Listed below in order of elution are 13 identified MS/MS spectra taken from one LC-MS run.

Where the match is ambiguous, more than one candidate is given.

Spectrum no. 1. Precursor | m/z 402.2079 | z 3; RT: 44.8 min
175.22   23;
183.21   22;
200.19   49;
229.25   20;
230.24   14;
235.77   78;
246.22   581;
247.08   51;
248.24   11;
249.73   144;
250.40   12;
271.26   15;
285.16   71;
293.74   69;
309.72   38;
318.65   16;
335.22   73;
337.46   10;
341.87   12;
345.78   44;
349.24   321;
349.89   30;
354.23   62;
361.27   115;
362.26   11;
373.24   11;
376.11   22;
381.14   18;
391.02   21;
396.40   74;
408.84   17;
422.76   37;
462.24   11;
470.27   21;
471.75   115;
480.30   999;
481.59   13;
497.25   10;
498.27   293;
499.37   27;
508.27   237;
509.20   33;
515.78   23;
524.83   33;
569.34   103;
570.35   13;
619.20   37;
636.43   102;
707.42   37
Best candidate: (+229.16)-MHAQFDAR - 0.99
Mods: a TMT 6/10/11-plex tag on the N-terminus; Chemical formula: C49[13C]4H82N15[15N]O14S; Calculated mass: 1203.6022 Da; Cleavages seen: 5 of 7
Peak labels: 175.22 y1+ | 246.22 y2+ | 508.27 y4+ | 636.43 y5+ | 707.42 y6+ | 354.23 y6++ | 498.27 b2+ | 249.73 b2++ | 569.34 b3+ | 285.16 b3++ | 349.24 b4++ | 480.30 b6++ | 515.78 b7++ | 470.27 a2+ | 361.27 y3+ or b1+ | 499.37 b2+ iso1 | 509.20 y4+ iso1 | 570.35 b3+ iso1

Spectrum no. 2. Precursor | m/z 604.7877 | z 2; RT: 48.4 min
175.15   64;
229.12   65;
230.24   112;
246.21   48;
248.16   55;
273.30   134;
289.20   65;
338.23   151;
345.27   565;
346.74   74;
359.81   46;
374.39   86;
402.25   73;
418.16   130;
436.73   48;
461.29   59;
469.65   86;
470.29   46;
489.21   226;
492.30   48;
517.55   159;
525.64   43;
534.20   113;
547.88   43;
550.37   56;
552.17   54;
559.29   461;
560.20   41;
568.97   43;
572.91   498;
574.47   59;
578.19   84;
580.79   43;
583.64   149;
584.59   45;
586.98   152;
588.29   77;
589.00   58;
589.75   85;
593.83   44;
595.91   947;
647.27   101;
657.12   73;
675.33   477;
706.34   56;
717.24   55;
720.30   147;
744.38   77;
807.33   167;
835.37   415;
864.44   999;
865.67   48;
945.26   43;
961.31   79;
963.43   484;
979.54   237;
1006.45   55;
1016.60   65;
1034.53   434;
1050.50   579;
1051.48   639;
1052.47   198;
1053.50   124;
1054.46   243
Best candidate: (+229.16)-DGSWC(+57.02)QAR - 0.99
Mods: a TMT 6/10/11-plex tag on the N-terminus and carbamidomethylation on C5; Chemical formula: C47[13C]4H78N15[15N]O16S; Calculated mass: 1207.5607 Da; Cleavages seen: 7 of 7
Peak labels: 175.15 y1+ | 246.21 y2+ | 534.20 y4+ | 720.30 y5+ | 807.33 y6+ | 864.44 y7+ | 345.27 b1+ | 402.25 b2+ | 489.21 b3+ | 675.33 b4+ | 835.37 b5+ | 963.43 b6+ | 1034.53 b7+ | 229.12 y2-NH3+ | 1016.60 b7-H2O+ | 461.29 a3+ | 1006.45 a7+ | 374.39 y3+ or a2+ | 595.91 p-H2O++

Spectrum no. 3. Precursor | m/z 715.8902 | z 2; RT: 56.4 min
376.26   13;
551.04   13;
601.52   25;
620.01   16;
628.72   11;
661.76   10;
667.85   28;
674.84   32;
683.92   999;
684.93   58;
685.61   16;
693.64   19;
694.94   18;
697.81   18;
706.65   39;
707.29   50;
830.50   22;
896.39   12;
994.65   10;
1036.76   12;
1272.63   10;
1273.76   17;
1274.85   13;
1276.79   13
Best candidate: (+229.16)-TFTNM(+15.99)SGAK(+229.16) - 0.90
Mods: a TMT 6/10/11-plex tag on the N-terminus, oxidation on M5 and a TMT 6/10/11-plex tag on K9; Chemical formula: C56[13C]8H105N13[15N]2O19S; Calculated mass: 1429.7641 Da; Cleavages seen: 1 of 8
Peak labels: 376.26 y1+

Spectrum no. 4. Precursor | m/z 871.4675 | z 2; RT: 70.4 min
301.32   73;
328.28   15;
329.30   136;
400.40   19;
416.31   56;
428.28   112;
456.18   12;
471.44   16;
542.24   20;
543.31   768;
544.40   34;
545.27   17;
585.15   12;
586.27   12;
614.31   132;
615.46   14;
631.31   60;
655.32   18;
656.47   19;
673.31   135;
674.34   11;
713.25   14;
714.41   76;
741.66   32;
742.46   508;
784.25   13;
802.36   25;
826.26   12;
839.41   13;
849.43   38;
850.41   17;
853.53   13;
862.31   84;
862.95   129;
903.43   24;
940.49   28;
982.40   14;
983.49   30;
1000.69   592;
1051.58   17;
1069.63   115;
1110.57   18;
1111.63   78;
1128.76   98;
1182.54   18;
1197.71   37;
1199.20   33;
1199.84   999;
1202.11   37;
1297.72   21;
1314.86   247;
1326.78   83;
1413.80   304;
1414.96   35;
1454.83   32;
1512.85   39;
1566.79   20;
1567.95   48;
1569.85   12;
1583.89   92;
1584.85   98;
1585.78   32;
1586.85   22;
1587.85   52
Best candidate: (+229.16)-VVDAQPTEQEQLR - 0.99
Mods: a TMT 6/10/11-plex tag on the N-terminus; Chemical formula: C71[13C]4H125N20[15N]O26; Calculated mass: 1740.9209 Da; Cleavages seen: 12 of 12
Peak labels: 416.31 y3+ | 673.31 y5+ | 802.36 y6+ | 903.43 y7+ | 1000.69 y8+ | 1128.76 y9+ | 1199.84 y10+ | 1314.86 y11+ | 1413.80 y12+ | 329.30 b1+ | 428.28 b2+ | 543.31 b3+ | 614.31 b4+ | 742.46 b5+ | 940.49 b7+ | 1069.63 b8+ | 1197.71 b9+ | 1326.78 b10+ | 1454.83 b11+ | 1567.95 b12+ | 983.49 y8-NH3+ | 1111.63 y9-NH3+ | 1297.72 y11-NH3+ | 301.32 a1+ | 714.41 a5+ | 862.31 p-H2O++ | 544.40 b3+ iso1 | 615.46 b4+ iso1 | 674.34 y5+ iso1 | 1414.96 y12+ iso1

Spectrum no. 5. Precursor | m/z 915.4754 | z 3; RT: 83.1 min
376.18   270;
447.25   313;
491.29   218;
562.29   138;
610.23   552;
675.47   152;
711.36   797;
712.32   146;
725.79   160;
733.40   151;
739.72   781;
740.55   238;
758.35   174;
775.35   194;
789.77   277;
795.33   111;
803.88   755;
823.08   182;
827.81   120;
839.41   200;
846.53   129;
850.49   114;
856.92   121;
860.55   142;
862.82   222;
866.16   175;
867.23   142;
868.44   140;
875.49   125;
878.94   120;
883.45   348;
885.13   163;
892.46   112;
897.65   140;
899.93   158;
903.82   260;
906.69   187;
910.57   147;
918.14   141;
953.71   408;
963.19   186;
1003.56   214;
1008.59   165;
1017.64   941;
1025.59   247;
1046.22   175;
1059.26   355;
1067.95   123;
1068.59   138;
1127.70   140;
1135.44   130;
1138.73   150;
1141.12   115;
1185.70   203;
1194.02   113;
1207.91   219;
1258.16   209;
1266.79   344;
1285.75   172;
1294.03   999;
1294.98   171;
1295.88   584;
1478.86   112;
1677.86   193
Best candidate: (+229.16)-TC(+57.02)AGRPGSLGYEQIDAQTYAK(+229.16) - 0.99
Mods: a TMT 6/10/11-plex tag on the N-terminus, carbamidomethylation on C2 and a TMT 6/10/11-plex tag on K21; Chemical formula: C113[13C]8H192N30[15N]2O38S; Calculated mass: 2743.4005 Da; Cleavages seen: 14 of 20
Peak labels: 376.18 y1+ | 447.25 y2+ | 610.23 y3+ | 711.36 y4+ | 839.41 y5+ | 910.57 y6+ | 1025.59 y7+ | 1266.79 y9+ | 1127.70 y19++ | 1207.91 y20++ | 491.29 b2+ | 562.29 b3+ | 775.35 b5+ | 675.47 b11++ | 739.72 b12++ | 803.88 b13++ | 860.55 b14++ | 918.14 b15++ | 953.71 b16++ | 1017.64 b17++ | 1067.95 b18++ | 892.46 y6-H2O+ | 758.35 b5-NH3+ | 1059.26 b18-H2O++ | 795.33 b13-NH3++ or b13-H2O++ | 712.32 y4+ iso1

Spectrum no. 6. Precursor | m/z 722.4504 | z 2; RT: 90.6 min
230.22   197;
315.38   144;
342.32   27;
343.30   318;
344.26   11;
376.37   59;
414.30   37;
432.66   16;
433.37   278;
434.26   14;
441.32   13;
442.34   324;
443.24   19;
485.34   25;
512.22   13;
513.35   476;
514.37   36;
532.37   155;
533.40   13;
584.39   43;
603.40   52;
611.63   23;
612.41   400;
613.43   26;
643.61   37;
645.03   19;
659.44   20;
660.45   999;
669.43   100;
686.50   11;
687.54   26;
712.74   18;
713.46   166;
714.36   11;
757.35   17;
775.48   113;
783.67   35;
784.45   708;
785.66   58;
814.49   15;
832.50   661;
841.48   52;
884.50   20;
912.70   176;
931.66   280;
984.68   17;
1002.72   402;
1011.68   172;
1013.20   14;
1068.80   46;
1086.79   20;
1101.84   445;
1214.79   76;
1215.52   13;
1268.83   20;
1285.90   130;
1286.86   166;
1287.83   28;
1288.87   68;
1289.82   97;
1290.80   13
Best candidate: (+229.16)-IVAVGDGAVGK(+229.16) - 0.99
Mods: a TMT 6/10/11-plex tag on the N-terminus and a TMT 6/10/11-plex tag on K11; Chemical formula: C59[13C]8H116N14[15N]2O18; Calculated mass: 1442.8863 Da; Cleavages seen: 10 of 10
Peak labels: 376.37 y1+ | 433.37 y2+ | 532.37 y3+ | 603.40 y4+ | 660.45 y5+ | 775.48 y6+ | 832.50 y7+ | 931.66 y8+ | 1002.72 y9+ | 1101.84 y10+ | 343.30 b1+ | 442.34 b2+ | 513.35 b3+ | 612.41 b4+ | 669.43 b5+ | 784.45 b6+ | 841.48 b7+ | 912.70 b8+ | 1011.68 b9+ | 1068.80 b10+ | 814.49 y7-H2O+ | 315.38 a1+ | 414.30 a2+ | 485.34 a3+ | 584.39 a4+ | 884.50 a8+ | 713.46 p-H2O++ | 434.26 y2+ iso1 | 443.24 b2+ iso1 | 533.40 y3+ iso1 | 613.43 b4+ iso1

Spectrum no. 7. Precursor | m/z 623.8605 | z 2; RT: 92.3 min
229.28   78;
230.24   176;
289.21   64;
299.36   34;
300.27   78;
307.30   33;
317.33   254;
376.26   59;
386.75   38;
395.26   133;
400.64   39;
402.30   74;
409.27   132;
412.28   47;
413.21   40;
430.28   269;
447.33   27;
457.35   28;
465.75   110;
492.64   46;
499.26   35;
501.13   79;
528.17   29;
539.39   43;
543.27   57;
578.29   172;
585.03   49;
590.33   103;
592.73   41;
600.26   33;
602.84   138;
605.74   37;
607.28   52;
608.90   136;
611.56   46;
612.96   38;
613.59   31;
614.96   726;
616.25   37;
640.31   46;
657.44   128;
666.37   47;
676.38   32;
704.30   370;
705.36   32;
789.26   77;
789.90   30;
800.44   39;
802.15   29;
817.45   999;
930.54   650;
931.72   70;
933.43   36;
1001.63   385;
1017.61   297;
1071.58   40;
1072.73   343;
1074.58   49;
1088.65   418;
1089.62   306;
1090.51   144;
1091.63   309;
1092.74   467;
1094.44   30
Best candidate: (+229.16)-SIC(+57.02)NILAAR - 0.99
Mods: a TMT 6/10/11-plex tag on the N-terminus and carbamidomethylation on C3; Chemical formula: C50[13C]4H96N15[15N]O15S; Calculated mass: 1245.7066 Da; Cleavages seen: 6 of 8
Peak labels: 657.44 y6+ | 817.45 y7+ | 409.27 y7++ | 930.54 y8+ | 465.75 y8++ | 590.33 b3+ | 704.30 b4+ | 1001.63 b7+ | 1072.73 b8+ | 300.27 y3-NH3+ | 640.31 y6-NH3+ | 289.21 a1+ | 402.30 a2+ | 676.38 a4+ | 317.33 y3+ or b1+ | 430.28 b2+ or y4+ | 614.96 p-H2O++ | 705.36 b4+ iso1 | 931.72 y8+ iso1

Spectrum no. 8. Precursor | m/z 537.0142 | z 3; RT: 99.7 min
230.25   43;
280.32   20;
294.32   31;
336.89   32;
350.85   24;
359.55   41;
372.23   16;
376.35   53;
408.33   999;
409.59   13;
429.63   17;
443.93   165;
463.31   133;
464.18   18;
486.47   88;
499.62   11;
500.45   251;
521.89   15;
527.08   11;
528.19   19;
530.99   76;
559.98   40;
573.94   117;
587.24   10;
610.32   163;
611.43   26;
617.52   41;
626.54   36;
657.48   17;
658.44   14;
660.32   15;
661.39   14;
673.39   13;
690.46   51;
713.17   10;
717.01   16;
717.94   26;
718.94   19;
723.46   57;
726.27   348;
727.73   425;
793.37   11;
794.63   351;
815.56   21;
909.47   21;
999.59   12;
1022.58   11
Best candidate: (+229.16)-K(+229.16)LDALFSK(+229.16) - 0.99
Mods: a TMT 6/10/11-plex tag on the N-terminus, a TMT 6/10/11-plex tag on K1 and a TMT 6/10/11-plex tag on K8; Chemical formula: C67[13C]12H132N13[15N]3O18; Calculated mass: 1608.0219 Da; Cleavages seen: 7 of 7
Peak labels: 376.35 y1+ | 463.31 y2+ | 610.32 y3+ | 723.46 y4+ | 794.63 y5+ | 909.47 y6+ | 1022.58 y7+ | 294.32 b1++ | 350.85 b2++ | 815.56 b3+ | 408.33 b3++ | 443.93 b4++ | 500.45 b5++ | 573.94 b6++ | 617.52 b7++ | 530.99 p-H2O+++ | 464.18 y2+ iso1 | 611.43 y3+ iso1

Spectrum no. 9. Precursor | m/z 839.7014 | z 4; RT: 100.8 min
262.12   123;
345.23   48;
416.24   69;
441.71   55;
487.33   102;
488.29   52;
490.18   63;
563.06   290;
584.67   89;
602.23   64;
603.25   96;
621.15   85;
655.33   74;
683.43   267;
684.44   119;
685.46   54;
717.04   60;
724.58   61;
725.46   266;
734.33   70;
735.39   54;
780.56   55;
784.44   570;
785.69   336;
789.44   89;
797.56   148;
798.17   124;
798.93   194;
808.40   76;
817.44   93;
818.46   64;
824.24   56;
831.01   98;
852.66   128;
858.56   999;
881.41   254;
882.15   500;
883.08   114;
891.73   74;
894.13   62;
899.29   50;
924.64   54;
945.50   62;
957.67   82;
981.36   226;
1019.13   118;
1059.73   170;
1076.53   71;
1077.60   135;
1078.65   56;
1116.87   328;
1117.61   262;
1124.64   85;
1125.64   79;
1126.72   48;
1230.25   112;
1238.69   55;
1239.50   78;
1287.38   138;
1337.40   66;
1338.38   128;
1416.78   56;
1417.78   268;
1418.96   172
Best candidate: (+229.16)-LVAAAEPPPK(+229.16)EAEPEEDPETNPVALQR - 0.99
Mods: a TMT 6/10/11-plex tag on the N-terminus and a TMT 6/10/11-plex tag on K10; Chemical formula: C142[13C]8H241N35[15N]2O49; Calculated mass: 3354.7713 Da; Cleavages seen: 11 of 26
Peak labels: 416.24 y3+ | 487.33 y4+ | 683.43 y6+ | 797.56 y7+ | 1124.64 y10+ | 563.06 y10++ | 1239.50 y11+ | 798.17 y14++ | 858.56 y21+++ | 655.33 b5+ | 784.44 b6+ | 717.04 b10++ | 817.44 b12++ | 1116.87 b17++ | 1337.40 b21++ | 780.56 y7-NH3+ | 684.44 y6+ iso1

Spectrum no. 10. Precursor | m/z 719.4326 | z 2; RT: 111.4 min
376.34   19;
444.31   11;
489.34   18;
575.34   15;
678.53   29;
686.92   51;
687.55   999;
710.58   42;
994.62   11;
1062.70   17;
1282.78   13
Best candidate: (+229.16)-TLMM(+15.99)NLLK(+229.16) - 0.85; or (+229.16)-TLM(+15.99)MNLLK(+229.16) - 0.05
Positional isomers that this scan does not fully resolve.
Mods: a TMT 6/10/11-plex tag on the N-terminus, oxidation on M4 and a TMT 6/10/11-plex tag on K8; Chemical formula: C58[13C]8H118N12[15N]2O16S2; Calculated mass: 1436.8501 Da; Cleavages seen: 4 of 7
Peak labels (best match): 376.34 y1+ | 489.34 y2+ | 994.62 y6+ | 444.31 b2+ | 575.34 b3+ | 1062.70 b7+ | 710.58 p-H2O++

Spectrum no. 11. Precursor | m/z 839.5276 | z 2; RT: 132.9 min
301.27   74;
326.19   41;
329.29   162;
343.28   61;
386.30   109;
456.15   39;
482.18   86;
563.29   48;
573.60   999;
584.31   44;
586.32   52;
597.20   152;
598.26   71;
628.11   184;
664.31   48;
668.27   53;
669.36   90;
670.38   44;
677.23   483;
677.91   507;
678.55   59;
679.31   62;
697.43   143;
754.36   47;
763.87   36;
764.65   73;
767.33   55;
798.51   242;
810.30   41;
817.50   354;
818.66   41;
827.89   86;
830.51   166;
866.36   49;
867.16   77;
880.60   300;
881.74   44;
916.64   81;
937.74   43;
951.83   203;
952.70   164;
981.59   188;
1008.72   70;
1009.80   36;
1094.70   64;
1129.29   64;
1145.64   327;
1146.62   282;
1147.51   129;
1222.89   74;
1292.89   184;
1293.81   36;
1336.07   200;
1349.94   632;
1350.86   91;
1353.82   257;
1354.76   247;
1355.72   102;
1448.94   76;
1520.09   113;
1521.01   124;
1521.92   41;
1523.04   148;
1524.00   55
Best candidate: (+229.16)-VGPTLTPITLLPAR - 0.99
Mods: a TMT 6/10/11-plex tag on the N-terminus; Chemical formula: C75[13C]4H137N18[15N]O20; Calculated mass: 1677.0392 Da; Cleavages seen: 8 of 13
Peak labels: 343.28 y3+ | 456.15 y4+ | 880.60 y8+ | 981.59 y9+ | 1094.70 y10+ | 1292.89 y12+ | 1349.94 y13+ | 329.29 b1+ | 386.30 b2+ | 584.31 b4+ | 697.43 b5+ | 798.51 b6+ | 1008.72 b8+ | 1222.89 b10+ | 1336.07 b11+ | 326.19 y3-NH3+ | 679.31 b5-H2O+ | 301.27 a1+ | 669.36 a5+ | 830.51 p-H2O++ | 881.74 y8+ iso1 | 1009.80 b8+ iso1 | 1293.81 y12+ iso1 | 1350.86 y13+ iso1

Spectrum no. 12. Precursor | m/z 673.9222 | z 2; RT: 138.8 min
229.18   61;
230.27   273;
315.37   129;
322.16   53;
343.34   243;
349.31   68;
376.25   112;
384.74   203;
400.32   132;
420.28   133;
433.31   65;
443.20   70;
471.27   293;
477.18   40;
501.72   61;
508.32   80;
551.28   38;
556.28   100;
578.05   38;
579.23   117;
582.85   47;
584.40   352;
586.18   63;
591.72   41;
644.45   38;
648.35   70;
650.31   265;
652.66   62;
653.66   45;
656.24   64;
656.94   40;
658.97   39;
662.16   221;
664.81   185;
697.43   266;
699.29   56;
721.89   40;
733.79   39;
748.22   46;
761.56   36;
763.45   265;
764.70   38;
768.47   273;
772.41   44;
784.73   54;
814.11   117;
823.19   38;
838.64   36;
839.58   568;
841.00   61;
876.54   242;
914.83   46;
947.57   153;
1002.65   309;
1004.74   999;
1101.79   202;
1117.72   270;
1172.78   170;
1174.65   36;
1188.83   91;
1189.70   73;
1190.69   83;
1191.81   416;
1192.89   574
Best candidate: (+229.16)-LGALLAAYVAR - 0.99
Mods: a TMT 6/10/11-plex tag on the N-terminus; Chemical formula: C60[13C]4H108N15[15N]O15; Calculated mass: 1345.8285 Da; Cleavages seen: 10 of 10
Peak labels: 508.32 y4+ | 579.23 y5+ | 650.31 y6+ | 763.45 y7+ | 876.54 y8+ | 947.57 y9+ | 1004.74 y10+ | 343.34 b1+ | 400.32 b2+ | 471.27 b3+ | 584.40 b4+ | 697.43 b5+ | 768.47 b6+ | 839.58 b7+ | 1002.65 b8+ | 1101.79 b9+ | 1172.78 b10+ | 229.18 y2-NH3+ | 315.37 a1+ | 664.81 p-H2O++

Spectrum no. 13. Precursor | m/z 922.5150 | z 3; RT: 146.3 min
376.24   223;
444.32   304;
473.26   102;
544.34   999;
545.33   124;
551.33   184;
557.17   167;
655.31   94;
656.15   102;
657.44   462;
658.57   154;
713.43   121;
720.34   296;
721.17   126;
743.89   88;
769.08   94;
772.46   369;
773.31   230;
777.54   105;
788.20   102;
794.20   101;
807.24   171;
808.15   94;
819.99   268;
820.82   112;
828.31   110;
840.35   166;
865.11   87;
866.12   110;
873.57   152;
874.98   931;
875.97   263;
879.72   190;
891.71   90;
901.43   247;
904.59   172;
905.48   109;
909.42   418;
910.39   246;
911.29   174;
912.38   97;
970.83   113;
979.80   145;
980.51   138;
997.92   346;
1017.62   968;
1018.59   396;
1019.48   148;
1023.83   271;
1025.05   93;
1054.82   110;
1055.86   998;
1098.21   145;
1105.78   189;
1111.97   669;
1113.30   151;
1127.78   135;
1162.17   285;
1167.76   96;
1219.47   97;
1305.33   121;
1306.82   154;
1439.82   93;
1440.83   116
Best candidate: (+229.16)-VDLYSPLPPEVQAAFHDIPAK(+229.16) - 0.99
Mods: a TMT 6/10/11-plex tag on the N-terminus and a TMT 6/10/11-plex tag on K21; Chemical formula: C124[13C]8H203N27[15N]2O35; Calculated mass: 2764.5205 Da; Cleavages seen: 15 of 20
Peak labels: 376.24 y1+ | 544.34 y3+ | 657.44 y4+ | 772.46 y5+ | 909.42 y6+ | 1127.78 y8+ | 713.43 y11++ | 874.98 y14++ | 980.51 y16++ | 1023.83 y17++ | 1219.47 y20++ | 444.32 b2+ | 557.17 b3+ | 904.59 b6+ | 1017.62 b7+ | 1439.82 b11+ | 819.99 b13++ | 997.92 b16++ | 1111.97 b18++ | 720.34 b4+ or b11++ | 807.24 b5+ or y20-H2O+++ | 545.33 y3+ iso1 | 658.57 y4+ iso1 | 773.31 y5+ iso1 | 905.48 b6+ iso1 | 910.39 y6+ iso1 | 1018.59 b7+ iso1

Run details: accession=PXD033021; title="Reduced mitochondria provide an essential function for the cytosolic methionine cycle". The sample material stems from Paratrimastix pyriformis. The sample: material: cells; tmt channels: differential centrifugation subcellular fractions (LOPIT). Digestion: trypsin. Mass spectrometer Orbitrap Fusion, fragmentation CID. The fragment scans are low resolution (about ±0.5 m/z).